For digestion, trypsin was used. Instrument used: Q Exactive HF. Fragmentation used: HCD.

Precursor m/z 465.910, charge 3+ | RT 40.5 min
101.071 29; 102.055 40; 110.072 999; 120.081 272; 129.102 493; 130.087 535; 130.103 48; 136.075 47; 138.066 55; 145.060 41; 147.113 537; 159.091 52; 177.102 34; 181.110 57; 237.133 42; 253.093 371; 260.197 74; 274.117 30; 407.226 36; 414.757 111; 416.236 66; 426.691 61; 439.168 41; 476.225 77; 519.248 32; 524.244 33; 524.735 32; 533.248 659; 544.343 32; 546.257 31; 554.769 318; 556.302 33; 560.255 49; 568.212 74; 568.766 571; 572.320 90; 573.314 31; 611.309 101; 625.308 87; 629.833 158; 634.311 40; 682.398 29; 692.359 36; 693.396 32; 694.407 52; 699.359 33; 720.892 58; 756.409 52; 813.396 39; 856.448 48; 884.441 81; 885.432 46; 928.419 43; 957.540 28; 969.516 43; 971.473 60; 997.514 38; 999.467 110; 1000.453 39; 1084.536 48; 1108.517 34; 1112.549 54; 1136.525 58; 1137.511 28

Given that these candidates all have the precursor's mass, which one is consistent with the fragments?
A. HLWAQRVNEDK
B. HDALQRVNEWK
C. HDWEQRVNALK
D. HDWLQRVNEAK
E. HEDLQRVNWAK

C. In terms of matched b and y ions, the counts are 3 for A, 5 for B, 16 for C, 7 for D and 3 for E.

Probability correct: 0.99
Interpreted peaks: 101.071 -> Imm-Q; 102.055 -> Imm-E; 110.072 -> Imm-H; 129.102 -> y_1-H2O; 130.087 -> y_1-NH3; 147.113 -> y_1; 159.091 -> Imm-W; 253.093 -> b_2; 260.197 -> y_2; 414.757 -> y_7(2+); 426.691 -> b_6(2+); 439.168 -> b_3; 476.225 -> b_7(2+); 524.244 -> b_8-H2O(2+); 524.735 -> b_8-NH3(2+); 533.248 -> b_8(2+); 544.343 -> y_5; 560.255 -> b_9-NH3(2+); 568.212 -> b_4; 568.766 -> b_9(2+); 572.320 -> y_9(2+); 625.308 -> b_10(2+); 629.833 -> y_10(2+); 957.540 -> y_8; 1136.525 -> b_9